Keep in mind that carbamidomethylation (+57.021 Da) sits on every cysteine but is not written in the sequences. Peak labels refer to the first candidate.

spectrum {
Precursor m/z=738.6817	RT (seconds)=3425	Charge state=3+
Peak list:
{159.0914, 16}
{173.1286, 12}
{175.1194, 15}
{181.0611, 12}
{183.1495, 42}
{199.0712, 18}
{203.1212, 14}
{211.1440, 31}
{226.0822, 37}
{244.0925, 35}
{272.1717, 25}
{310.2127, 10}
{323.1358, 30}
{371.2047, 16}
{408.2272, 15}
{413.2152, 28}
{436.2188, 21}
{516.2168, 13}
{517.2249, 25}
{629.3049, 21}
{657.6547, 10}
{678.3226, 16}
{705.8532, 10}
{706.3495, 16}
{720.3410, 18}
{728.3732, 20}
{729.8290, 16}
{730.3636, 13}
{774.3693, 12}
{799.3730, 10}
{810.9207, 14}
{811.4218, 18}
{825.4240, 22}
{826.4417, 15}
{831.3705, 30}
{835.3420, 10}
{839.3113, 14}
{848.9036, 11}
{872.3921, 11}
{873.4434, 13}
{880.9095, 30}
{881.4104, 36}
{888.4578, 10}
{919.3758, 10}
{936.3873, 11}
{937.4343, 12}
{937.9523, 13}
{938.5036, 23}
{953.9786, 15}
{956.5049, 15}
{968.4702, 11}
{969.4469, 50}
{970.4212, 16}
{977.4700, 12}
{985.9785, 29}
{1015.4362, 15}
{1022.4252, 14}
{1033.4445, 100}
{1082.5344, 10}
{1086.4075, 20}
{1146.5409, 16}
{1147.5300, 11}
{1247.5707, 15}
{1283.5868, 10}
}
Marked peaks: 371.2047 = y3, 835.3420 = y7, 936.3873 = y8, 1033.4445 = y9, 517.2249 = y9^2, 1146.5409 = y10, 1283.5868 = y11, 831.3705 = y14^2, 880.9095 = y15^2, 937.4343 = y16^2, 985.9785 = y17^2, 657.6547 = y17^3, 244.0925 = b2, 799.3730 = b14^2, 919.3758 = y8-NH3, 969.4469 = y9-CH4SO, 1015.4362 = y9-H2O, 1082.5344 = y10-CH4SO, 848.9036 = y15-CH4SO^2, 872.3921 = y15-NH3^2, 953.9786 = y17-CH4SO^2, 977.4700 = y17-NH3^2, 226.0822 = b2-H2O, 323.1358 = b3-H2O, 436.2188 = b4-H2O, 310.2127 = int PLV, 516.2168 = int NYTH, 881.4104 = y15^2 isotope
Candidate: ENPLVNYTHLPTAM[Oxidation]MDHSK
Est. probability: 55%
Competing matches: ENPLVNYTHLPTAMM[Oxidation]DHSK (prob. 45%)
The doubt is over which residue is modified.
Protein: Sulfotransferase 1B1 (Sult1b1, Q9QWG7) | Residues: 235-253

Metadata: This sample is of Mus musculus origin. Experimental condition: strain: C57BL/6; material: jejunum enterocytes. Digestion enzyme: trypsin. Peptide fragmentation: HCD.